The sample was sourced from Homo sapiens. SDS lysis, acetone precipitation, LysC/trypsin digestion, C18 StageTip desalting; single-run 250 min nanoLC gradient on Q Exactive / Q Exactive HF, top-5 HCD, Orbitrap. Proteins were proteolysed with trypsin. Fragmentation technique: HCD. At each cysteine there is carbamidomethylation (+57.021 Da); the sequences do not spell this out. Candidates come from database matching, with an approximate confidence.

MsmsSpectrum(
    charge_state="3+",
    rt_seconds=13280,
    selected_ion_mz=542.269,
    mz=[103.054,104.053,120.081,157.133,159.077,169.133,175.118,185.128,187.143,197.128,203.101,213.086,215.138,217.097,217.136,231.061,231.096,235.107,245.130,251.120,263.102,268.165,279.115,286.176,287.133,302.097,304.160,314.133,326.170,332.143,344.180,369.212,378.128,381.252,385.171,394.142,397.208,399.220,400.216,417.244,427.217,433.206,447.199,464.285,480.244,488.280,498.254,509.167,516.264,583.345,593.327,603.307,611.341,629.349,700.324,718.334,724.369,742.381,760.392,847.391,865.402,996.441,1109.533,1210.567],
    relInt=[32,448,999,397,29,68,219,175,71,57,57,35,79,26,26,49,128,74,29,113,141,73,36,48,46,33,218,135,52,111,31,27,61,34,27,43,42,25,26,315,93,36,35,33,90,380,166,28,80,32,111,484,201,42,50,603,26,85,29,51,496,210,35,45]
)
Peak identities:
- y1, 175.118
- y2, 304.160
- y3, 417.244
- y4, 488.280
- y5, 603.307
- y6, 718.334
- y7, 865.402
- y7^2+, 433.206
- y8, 996.441
- y9, 1109.533
- y10, 1210.567
- b2, 185.128
- b3, 286.176
- b5, 516.264
- b6, 629.349
- b7, 760.392
- y2-17, 287.133
- y3-17, 400.216
- y6-18, 700.324
- y7-18, 847.391
- b3-18, 268.165
- b4-18, 397.208
- b5-18, 498.254
- b6-18, 611.341
- b7-18, 742.381
- a2, 157.133
- int LT-28, 187.143
- int LT-18, 197.128
- int TE-28, 203.101
- int TE-18, 213.086
- int LT, 215.138
- int IM-28, 217.136
- int DD, 231.061
- int TE, 231.096
- int FD-28, 235.107
- int IM, 245.130
- int MF-28, 251.120
- int FD, 263.102
- int MF, 279.115
- int DDA, 302.097
- int TET-18, 314.133
- int LTE-18, 326.170
- int TET, 332.143
- int LTE, 344.180
- int FDD, 378.128
- int MFD, 394.142
- int MFDD, 509.167
- imm. M, 104.053
- imm. F, 120.081
Possible sequences:
  ALTETIMFDDAIER, probability 0.99
Mods: none
Calculated mass: 1623.7814 Da
Bonds covered: 12 of 13
Precursor neutral mass: 1623.785 Da